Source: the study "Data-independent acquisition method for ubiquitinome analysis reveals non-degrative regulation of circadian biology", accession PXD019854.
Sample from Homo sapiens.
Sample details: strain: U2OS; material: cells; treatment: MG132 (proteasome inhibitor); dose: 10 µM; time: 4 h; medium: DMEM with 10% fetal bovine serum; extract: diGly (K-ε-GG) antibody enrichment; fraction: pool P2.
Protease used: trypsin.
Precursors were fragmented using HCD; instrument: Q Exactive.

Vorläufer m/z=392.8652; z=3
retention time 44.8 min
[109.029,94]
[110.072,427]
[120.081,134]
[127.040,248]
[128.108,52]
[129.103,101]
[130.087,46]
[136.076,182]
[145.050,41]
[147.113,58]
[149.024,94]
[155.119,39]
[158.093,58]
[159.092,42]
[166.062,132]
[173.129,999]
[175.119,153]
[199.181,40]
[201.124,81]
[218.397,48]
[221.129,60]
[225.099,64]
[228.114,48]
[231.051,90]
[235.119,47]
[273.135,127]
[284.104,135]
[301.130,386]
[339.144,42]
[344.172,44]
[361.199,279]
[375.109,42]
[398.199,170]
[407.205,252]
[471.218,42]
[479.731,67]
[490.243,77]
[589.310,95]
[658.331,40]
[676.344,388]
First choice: SLYHSVEWR
ID confidence: 0.99
PTMs: none
Elemental formula: C54H77N15O15
Calculated monoisotopic mass: 1175.5724 Da
Error: +1.2 ppm
Share of listed intensity explained: 70%
Source protein: Procollagen galactosyltransferase 1 (COLGALT1, Q8NBJ5)
Protein's organism: Homo sapiens
Residues the ladder does not order: S1-L2
Fragment matches:
a2 173.13
immonium H 110.07
y5 676.34
internal YH 301.13
y2 361.20
y6^2+ 407.21
immonium Y 136.08
y6-H2O^2+ 398.20
y1 175.12
internal YH-CO 273.14
y4 589.31
b2 201.12
y3 490.24
y7-H2O^2+ 479.73
internal HS 225.10
y1-NH3 158.09
immonium W 159.09
y5-H2O 658.33